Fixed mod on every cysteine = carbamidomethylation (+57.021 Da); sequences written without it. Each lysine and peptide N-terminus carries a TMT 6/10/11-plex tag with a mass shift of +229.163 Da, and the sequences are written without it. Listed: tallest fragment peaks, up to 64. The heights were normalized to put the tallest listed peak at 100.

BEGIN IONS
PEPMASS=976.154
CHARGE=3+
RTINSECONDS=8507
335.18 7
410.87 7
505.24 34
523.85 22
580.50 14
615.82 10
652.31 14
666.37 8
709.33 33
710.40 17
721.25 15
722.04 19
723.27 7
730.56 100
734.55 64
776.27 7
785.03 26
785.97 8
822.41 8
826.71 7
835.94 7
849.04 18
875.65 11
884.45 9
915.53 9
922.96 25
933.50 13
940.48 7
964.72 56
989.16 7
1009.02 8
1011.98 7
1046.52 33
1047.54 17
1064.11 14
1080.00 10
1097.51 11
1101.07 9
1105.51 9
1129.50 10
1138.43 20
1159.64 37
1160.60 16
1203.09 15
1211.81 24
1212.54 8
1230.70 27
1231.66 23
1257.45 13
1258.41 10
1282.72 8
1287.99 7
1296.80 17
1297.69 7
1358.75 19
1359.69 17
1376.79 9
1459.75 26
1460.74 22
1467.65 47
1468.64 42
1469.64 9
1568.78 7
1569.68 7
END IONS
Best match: GYTN[Deamidated]GPILLAQTPICDCLGFGICR
Estimated confidence: probable, 95%
Cleavages seen: 16 of 23
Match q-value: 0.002
Protein match: Polynucleotide 5'-hydroxyl-kinase NOL9 (NOL9, Q5SY16)
Location: 589-612
Species: Homo sapiens
Precursor neutral mass: 2925.440 Da
Order not fixed by the main ion series: G1-N4, G5-P6, P13-I14, D16-C17, G21-I22
Labelled peaks:
ion	m/z
b12^2+	730.56
y12^2+	734.55
y12	1467.65
y12 isotope	1468.64
b9	1159.64
y4	505.24
b8	1046.52
y6	709.33
b10	1230.70
y13^2+	785.03
b12	1459.75
b20^2+	1211.81
b10 isotope	1231.66
b12 isotope	1460.74
b19^2+	1138.43
b11	1358.75
y14^2+	849.04
b22^2+	1296.80
b11 isotope	1359.69
b8 isotope	1047.54
y6 isotope	710.40
b9 isotope	1160.60
y5	652.31
b9^2+	580.50
y10	1257.45
b7	933.50
y9	1097.51
b10^2+	615.82
y10 isotope	1258.41
b15^2+ or b7-H2O	915.53
y15^2+	884.45
b23^2+	1376.79
y7	822.41
b4	666.37
y13 isotope	1569.68
b14-H2O^2+	826.71
y13	1568.78
b14^2+	835.94
b6^2+	410.87
y2	335.18

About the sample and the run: Derived from Homo sapiens. Sample conditions: fraction: 17. enzyme=trypsin. Instrument: Orbitrap Fusion Lumos, CID. Fragment masses are of low resolution, good to about 0.5 m/z.